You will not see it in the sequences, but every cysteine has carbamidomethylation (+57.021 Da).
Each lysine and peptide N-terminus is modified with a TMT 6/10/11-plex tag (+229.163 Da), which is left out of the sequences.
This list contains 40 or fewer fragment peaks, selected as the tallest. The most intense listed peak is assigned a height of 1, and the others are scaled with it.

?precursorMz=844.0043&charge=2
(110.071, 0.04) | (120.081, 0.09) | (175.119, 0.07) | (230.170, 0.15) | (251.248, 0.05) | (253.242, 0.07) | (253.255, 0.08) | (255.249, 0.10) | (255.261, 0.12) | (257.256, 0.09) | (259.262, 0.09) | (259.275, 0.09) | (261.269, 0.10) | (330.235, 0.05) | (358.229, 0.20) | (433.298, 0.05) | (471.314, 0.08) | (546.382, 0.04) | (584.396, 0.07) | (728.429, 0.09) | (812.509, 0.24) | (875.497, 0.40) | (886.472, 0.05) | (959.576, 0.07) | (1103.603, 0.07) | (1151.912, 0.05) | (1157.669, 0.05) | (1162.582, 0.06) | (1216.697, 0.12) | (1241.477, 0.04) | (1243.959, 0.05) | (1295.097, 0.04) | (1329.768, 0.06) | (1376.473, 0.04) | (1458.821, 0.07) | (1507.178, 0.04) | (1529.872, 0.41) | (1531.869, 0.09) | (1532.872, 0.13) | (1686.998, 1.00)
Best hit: QILIDFPTLIER
ID confidence: 0.99
Mods: only the fixed ones; Molecular formula: C76[13C]4H132N17[15N]O21; Monoisotopic mass: 1685.9919 Da; Precursor mass error: +1.3 ppm; Share of listed intensity explained: 59%; From protein: Spastic paraplegia 7 (MGAL_10B017210, A0A8B6HIH4); Residues: 491-502; Protein's organism: Mytilus galloprovincialis
Peak labels: [(1686.998, "prec"), (875.497, "y7"), (812.509, "b5"), (358.229, "b1"), (230.170, "whole tag"), (1216.697, "y10"), (120.081, "immonium F"), (728.429, "y6"), (471.314, "b2"), (584.396, "b3"), (175.119, "y1"), (1103.603, "y9"), (959.576, "b6"), (1329.768, "y11"), (1157.669, "b8"), (330.235, "a1")]

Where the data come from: The sample is from Mytilus galloprovincialis. Conditions of this sample: material: oocytes; multiplexed conditions: seawater control, DMSO 1.5 M, ethylene glycol 1.5 M, each cryoprotectant with flash freezing or monitored slow freezing; fraction: 6. Protein cleavage by trypsin. These spectra were measured on LTQ Orbitrap Elite.